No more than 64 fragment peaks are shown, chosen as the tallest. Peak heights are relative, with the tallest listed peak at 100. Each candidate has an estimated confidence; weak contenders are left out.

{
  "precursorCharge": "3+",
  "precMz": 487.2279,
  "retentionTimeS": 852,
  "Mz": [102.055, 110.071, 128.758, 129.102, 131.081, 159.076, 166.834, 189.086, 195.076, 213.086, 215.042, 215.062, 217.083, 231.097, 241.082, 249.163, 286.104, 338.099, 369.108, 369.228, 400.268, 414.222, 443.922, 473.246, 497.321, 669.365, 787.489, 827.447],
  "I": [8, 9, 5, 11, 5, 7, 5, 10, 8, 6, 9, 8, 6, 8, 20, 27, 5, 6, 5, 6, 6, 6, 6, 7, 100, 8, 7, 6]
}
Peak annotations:
400.27 → y(3) +PRK
497.32 → y(4) +P
249.16 → y(4)++
669.37 → y(6) +GD
827.45 → y(8) +GT
414.22 → y(8)++
129.10 → y(1)-H2O
241.08 → b(2)-H2O
102.06 → a(1)
231.10 → a(2)
131.08 → SA-CO internal
159.08 → SA internal
189.09 → TS internal
213.09 → DP internal
217.08 → DT internal
Proposed peptides:
1. EEDTSAGTGDPPRK (probable)
Precursor mass error: +2.2 ppm
Share of listed intensity explained: 73%
Backbone bonds with an ion: 4 of 13
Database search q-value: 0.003

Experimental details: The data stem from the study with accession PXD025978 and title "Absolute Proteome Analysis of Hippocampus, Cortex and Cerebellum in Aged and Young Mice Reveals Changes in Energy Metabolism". The biological material was derived from Mus musculus. Experimental condition: strain: C57BL/10J; extract: SDS lysate, MED FASP LysC and trypsin digest. Digestion protease: trypsin. For these measurements the instrument was Q Exactive HF and fragmentation was done by HCD.